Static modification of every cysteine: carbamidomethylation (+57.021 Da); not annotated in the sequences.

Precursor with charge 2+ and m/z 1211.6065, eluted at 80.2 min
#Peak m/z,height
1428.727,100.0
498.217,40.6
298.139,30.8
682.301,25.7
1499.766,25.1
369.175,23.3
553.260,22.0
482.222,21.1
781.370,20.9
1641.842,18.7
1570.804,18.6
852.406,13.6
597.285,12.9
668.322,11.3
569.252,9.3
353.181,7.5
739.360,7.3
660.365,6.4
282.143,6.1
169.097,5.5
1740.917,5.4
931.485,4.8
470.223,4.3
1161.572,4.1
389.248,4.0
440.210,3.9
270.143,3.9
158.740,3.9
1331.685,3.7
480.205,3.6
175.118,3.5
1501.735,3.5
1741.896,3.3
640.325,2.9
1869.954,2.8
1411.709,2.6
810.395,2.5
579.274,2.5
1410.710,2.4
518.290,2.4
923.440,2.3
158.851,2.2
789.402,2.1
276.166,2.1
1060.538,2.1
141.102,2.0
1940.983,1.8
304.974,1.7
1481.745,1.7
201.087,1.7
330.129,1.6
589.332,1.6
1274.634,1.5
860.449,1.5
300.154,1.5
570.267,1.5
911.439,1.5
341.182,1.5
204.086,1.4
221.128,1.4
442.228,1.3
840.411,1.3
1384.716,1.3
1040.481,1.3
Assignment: [Acetyl]-AAPAEAEVAAAPGLTEAAEAAELTR
Confidence: almost certain, 99%
Modified residues: acetylation on the N-terminus
Molecular formula: C103H168N28O39
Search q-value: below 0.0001
From protein: Dynein axonemal assembly factor 5 (Dnaaf5, B9EJR8)
Taxon: Mus musculus
Fragment ions:
int(AP-CO) 141.102
int(AP) 169.097
y1 175.118
int(AE) 201.087
y2 276.166
b3 282.143
int(PAE) 298.139
int(AEV) 300.154
int(EAE) 330.129
b4 353.181
int(APAE) 369.175
y3 389.248
b5 482.222
int(PAEAE) 498.217
y4 518.290
b6 553.260
y5 589.332
int(PAEAEV) 597.285
y6 660.365
b7 682.301
b8 781.370
y7 789.402
b9 852.406
y8 860.449
b10 923.440
y9 931.485
y11 1161.572
y13 1331.685
y14-H2O 1410.710
y14-NH3 1411.709
y14 1428.727
y15-H2O 1481.745
y15 1499.766
y16 1570.804
y17 1641.842
y18 1740.917
y19 1869.954
y20 1940.983

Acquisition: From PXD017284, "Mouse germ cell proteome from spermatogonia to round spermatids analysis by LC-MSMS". The sample was obtained from Mus musculus. Conditions of this sample: material: male germ cells; fraction: fraction 1. Digestion enzyme: trypsin. Measured on Q Exactive HF (HCD).